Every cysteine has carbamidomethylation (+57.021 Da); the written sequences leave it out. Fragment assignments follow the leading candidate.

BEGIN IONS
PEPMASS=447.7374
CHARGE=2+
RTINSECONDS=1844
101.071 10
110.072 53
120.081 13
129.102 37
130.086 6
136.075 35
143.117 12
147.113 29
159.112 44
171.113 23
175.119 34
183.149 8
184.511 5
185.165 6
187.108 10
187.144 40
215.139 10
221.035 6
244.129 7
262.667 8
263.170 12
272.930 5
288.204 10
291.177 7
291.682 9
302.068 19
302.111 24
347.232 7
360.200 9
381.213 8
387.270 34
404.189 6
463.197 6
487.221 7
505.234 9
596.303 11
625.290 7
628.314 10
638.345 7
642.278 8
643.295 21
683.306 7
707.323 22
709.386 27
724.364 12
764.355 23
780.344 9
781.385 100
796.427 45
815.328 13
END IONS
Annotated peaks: 147.11 is y1 +K, 381.21 is y3 +SF, 596.30 is y5 +TN, 724.36 is y6 +Q, 781.39 is y7 +G, 171.11 is b2 +IG, 129.10 is y1-H2O, 130.09 is y1-NH3, 764.36 is y7-NH3, 143.12 is a2, 101.07 is immonium Q, 120.08 is immonium F
Putative peptide: IGQTNSFK
Match probability: 0.99
Mods: none
Molecular formula: C39H63N11O13
Bonds covered: 5 of 7
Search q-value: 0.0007
Protein match: AraC family transcriptional regulator (BSQ49_10785, A0A3Q8CD98)
Position in protein: 38-45
Species: Liquorilactobacillus hordei
Neutral mass: 893.460 Da
Order taken from the database: T4-N5, S6-F7

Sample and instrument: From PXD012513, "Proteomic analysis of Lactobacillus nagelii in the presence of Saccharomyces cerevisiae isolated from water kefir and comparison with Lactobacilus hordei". The sample: organism: Liquorilactobacillus hordei; strain: TMW 1.1822; material: whole culture cells; treatment: none (single culture); time: 10 hour; medium: water kefir medium. Protease for the digest: trypsin. MS2 spectra: HCD, acquired on Q Exactive HF.